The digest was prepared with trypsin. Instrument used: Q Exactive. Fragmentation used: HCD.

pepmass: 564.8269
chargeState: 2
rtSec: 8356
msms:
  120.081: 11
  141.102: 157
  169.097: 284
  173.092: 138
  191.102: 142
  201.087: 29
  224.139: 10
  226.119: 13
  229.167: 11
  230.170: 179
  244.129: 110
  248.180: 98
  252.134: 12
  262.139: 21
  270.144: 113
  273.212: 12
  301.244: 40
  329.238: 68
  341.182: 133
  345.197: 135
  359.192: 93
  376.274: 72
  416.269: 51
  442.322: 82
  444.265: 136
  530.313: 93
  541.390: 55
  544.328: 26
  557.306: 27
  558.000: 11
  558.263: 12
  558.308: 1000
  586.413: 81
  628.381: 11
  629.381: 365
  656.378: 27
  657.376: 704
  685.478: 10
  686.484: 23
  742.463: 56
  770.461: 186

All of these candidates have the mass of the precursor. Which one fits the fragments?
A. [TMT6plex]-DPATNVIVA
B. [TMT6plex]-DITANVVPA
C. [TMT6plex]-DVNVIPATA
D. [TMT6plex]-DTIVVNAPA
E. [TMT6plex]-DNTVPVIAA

C ([TMT6plex]-DVNVIPATA). The counts of b and y ions that match are 1 for A, 1 for B, 8 for C, 1 for D and 1 for E.

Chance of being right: 99%
Interpreted peaks: int PA-CO (141.102); int PA (169.097); y2-H2O+ (173.092); y2+ (191.102); cleaved tag (230.170); y3-H2O+ (244.129); int PAT-H2O (252.134); y3+ (262.139); int PAT (270.144); y4-H2O+ (341.182); b1+ (345.197); y4+ (359.192); a2+ (416.269); b2+ (444.265); a3+ (530.313); b3+ (558.308); a4+ (629.381); b4+ (657.376); a5+ (742.463); b5+ (770.461)